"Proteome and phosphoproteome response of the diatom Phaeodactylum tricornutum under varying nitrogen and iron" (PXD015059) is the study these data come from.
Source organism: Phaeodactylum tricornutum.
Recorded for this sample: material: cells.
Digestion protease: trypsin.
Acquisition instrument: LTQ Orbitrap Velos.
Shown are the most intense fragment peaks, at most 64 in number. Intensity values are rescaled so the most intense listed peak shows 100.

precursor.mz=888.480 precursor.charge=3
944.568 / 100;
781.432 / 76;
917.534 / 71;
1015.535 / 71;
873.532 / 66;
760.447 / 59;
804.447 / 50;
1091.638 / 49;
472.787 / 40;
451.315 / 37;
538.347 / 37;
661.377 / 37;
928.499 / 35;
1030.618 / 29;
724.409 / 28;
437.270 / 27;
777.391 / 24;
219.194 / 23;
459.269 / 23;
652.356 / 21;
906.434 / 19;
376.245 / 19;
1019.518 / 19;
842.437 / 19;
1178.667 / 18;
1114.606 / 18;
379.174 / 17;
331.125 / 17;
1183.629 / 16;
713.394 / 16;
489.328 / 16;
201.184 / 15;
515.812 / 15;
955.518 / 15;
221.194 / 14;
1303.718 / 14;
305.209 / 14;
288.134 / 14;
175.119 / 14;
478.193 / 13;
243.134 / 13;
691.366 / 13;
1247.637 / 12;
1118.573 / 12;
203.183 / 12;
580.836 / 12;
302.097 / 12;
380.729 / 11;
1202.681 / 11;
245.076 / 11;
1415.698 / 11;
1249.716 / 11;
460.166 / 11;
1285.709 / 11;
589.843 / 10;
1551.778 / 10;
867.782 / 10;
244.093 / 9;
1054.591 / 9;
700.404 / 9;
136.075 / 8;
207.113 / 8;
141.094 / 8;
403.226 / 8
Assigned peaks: y1 +R = 175.119, y3 +GM(ox) = 379.174, y7 = 777.391, y8 +E = 906.434, y9 +I = 1019.518, y10 +V = 1118.573, y11 +E = 1247.637, y19(2+) = 1015.535, b6 = 691.366, b7 +L = 804.447, b8 +L = 917.534, b9 +I = 1030.618, b11 +GD = 1202.681, b12 +T = 1303.718, y7-64 = 713.394, y8-64 = 842.437, y9-64 = 955.518, y10-64 = 1054.591, y11-64 = 1183.629, b12-18 = 1285.709, EGD internal = 302.097
Candidates, best first:
1. (itraq8)-TGGGGGLLIGDTIEVIEGDLIGM(ox)R (0.99)
Modified residues: an iTRAQ 8-plex tag on the N-terminus and oxidation on M23 | Calculated mass: 2662.4154 Da | Share of listed intensity explained: 32% | Cleavages seen: 14 of 23 | From protein: Transcription elongation factor SPT5 (PHATRDRAFT_47388, B7G376) | Organism: Phaeodactylum tricornutum | Precursor neutral mass: 2662.418 Da